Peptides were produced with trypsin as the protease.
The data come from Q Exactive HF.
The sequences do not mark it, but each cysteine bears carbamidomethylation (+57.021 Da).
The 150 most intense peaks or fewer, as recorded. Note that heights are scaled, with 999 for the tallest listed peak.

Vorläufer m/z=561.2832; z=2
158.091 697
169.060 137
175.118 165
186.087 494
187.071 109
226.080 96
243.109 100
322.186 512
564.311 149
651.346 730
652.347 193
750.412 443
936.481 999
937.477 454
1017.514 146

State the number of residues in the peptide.
Residues: 10.

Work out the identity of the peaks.
175.118 y1 +R | 322.186 y2 +F | 564.311 y4 +LE | 651.346 y5 +S | 750.412 y6 +V | 936.481 y8 +GE | 186.087 b2 +NA | 243.109 b3 +G | 169.060 b2-NH3 | 226.080 b3-NH3 | 158.091 a2 | 187.071 int. GE | 652.347 y5 13C | 937.477 y8 13C

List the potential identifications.
NAGEVSLEFR
Posterior probability: 0.99
Also possible: n/a